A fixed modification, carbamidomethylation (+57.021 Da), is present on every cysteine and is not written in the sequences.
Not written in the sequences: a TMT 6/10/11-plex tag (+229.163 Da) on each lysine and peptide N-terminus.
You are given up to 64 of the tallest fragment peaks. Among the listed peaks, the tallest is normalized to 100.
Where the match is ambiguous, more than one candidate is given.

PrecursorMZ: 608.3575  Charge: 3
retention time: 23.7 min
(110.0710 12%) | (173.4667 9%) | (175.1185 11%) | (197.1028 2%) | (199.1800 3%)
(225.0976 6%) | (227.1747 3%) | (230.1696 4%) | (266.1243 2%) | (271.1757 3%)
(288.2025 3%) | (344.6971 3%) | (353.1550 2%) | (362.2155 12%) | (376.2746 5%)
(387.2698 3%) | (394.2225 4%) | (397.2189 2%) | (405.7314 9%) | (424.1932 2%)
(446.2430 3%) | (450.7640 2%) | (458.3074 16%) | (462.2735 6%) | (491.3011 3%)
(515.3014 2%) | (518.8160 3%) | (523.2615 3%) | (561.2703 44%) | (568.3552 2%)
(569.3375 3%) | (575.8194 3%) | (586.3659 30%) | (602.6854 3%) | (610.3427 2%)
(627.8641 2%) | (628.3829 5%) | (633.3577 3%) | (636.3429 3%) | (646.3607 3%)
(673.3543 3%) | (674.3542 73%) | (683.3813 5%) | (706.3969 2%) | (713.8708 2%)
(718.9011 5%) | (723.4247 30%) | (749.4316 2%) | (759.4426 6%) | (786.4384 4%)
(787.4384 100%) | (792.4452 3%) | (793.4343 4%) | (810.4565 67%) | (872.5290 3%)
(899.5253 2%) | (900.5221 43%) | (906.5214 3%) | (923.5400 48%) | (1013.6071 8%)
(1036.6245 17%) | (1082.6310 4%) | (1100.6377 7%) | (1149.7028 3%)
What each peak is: y1 (175.1185), y2 (288.2025), y3 (387.2698), y4 (458.3074), y5 (586.3659), y6 (723.4247), y6^2 (362.2155), y7 (810.4565), y7^2 (405.7314), y8 (923.5400), y8^2 (462.2735), y9 (1036.6245), y9^2 (518.8160), y10 (1149.7028), b2 (446.2430), b3 (561.2703), b4 (674.3542), b5 (787.4384), b6 (900.5221), b7 (1013.6071), b8 (1100.6377), b10^2 (683.3813), b11^2 (718.9011), y2-NH3 (271.1757), y5-NH3 (569.3375), y6-NH3 (706.3969), y7-H2O (792.4452), y7-NH3 (793.4343), y7-NH3^2 (397.2189), y8-NH3 (906.5214), b8-H2O (1082.6310), b9-H2O^2 (610.3427), a4 (646.3607), a5 (759.4426), a6 (872.5290), parent-NH3^3 (602.6854), SH-CO internal (197.1028), IL-CO internal (199.1800), SH internal (225.0976), IL internal (227.1747), HQ internal (266.1243), SHQ internal (353.1550), SHQA internal (424.1932), immonium H (110.0710), whole tag (230.1696)
Top hit: SEDILIISHQAVIR
Conf.: almost certain, 99%
Modifications: only the fixed ones
Molecular formula: C78[13C]4H140N21[15N]O24
Calculated monoisotopic mass: 1822.0515 Da
Error: -0.5 ppm
Bonds covered: 12 of 13
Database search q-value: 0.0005
Species: Chaetomium thermophilum
Precursor neutral mass: 1822.051 Da

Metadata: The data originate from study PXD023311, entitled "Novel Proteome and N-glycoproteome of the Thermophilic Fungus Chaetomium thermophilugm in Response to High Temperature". Taxon: Thermochaetoides thermophila. Experimental condition: strain: CGMCC 3.17990; material: mycelium; medium: CCM medium; time: 3 days growth; temperature: 30, 50 and 55 °C mixed in one TMT set; fraction: 5. The protease used was trypsin. MS2 spectra: HCD, acquired on Q Exactive Plus.